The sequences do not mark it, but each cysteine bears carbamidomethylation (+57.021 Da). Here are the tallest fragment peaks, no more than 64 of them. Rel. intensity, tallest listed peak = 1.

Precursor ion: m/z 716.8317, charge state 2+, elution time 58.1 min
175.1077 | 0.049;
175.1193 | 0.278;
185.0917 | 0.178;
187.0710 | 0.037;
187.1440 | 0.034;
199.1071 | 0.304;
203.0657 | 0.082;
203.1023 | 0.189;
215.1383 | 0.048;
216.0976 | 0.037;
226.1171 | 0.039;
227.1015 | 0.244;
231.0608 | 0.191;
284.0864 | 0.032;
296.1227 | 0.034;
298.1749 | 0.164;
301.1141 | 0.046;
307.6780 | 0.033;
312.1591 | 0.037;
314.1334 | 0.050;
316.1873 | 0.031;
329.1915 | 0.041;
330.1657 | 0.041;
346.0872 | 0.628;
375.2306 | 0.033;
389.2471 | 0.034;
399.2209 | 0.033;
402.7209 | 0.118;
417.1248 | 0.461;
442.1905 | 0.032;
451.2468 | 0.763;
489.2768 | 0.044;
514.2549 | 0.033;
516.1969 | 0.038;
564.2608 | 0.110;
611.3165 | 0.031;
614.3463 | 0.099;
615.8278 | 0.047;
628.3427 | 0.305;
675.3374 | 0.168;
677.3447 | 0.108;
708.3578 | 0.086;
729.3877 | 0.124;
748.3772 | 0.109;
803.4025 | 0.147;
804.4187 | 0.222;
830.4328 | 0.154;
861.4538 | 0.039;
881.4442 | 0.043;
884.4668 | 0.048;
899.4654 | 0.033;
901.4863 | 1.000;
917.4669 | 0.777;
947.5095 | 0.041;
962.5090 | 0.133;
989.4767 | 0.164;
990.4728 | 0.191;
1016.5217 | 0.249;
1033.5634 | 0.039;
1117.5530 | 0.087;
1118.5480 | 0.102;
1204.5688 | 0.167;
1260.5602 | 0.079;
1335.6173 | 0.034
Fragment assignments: y1 +R 175.1193, y5 628.3427, y6 +T 729.3877, y7 +T 830.4328, y8 +S 917.4669, y9 +V 1016.5217, b2 +DD 231.0608, b3 +D 346.0872, b4 +A 417.1248, b5 +V 516.1969, y4-NH3 514.2549, y5-NH3 611.3165, y8-H2O 899.4654, a2 203.0657
Proposed sequence: DDDAVSTTPQLDR (99%)
Mods: none | Molecular formula: C57H93N17O26 | Bond coverage: 8 of 12 | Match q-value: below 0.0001 | Source protein: Polysaccharide deacetylase (SPO0550, Q5LVZ4) | Protein positions: 28-40 | Taxon: Ruegeria pomeroyi | Measured neutral mass: 1431.649 Da | Stretches of unproven order: P9-D12

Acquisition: The study's record names Alteromonas macleodii and Ruegeria pomeroyi DSS-3. Recorded for this sample: strain: DSS-3; material: cells; medium: acetate. enzyme=trypsin. Data were collected on Orbitrap Fusion.